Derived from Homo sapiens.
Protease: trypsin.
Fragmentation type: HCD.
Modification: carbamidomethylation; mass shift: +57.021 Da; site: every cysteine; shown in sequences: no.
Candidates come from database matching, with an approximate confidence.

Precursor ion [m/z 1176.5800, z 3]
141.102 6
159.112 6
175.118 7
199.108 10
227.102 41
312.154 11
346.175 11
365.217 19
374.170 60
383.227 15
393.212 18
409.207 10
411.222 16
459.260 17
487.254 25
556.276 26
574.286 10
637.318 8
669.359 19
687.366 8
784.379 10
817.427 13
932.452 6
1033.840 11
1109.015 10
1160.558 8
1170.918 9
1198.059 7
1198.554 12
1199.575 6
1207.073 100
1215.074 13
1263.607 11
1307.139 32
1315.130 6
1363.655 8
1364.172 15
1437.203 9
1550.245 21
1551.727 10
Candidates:
1. Q[Deamidated]LSVPEFISLPVGTVENQQGQDIDDNWVKDR (70%)
2. QLSVPEFISLPVGTVENQQGQDIDDNWVKDR picked at isotope +1 (15%)
Organism: Homo sapiens
Precursor neutral mass: 3526.718 Da
Explained peaks (top candidate):
- 175.118: y1
- 817.427: y6
- 932.452: y7
- 1160.558: y9
- 1109.015: y19^2
- 1207.073: y21^2
- 1263.607: y22^2
- 1307.139: y23^2
- 1363.655: y24^2
- 1437.203: y25^2
- 1550.245: y27^2
- 1198.059: y21-18^2
- 1198.554: y21-17^2
- 312.154: b3-18
- 411.222: b4-18
- 637.318: b6-18
- 784.379: b7-18
- 1170.918: parent-17^3
- 199.108: int(PE-28)
- 227.102: int(PE)
- 374.170: int(PEF)
- 487.254: int(PEFI)
- 574.286: int(PEFIS)
- 687.366: int(PEFISL)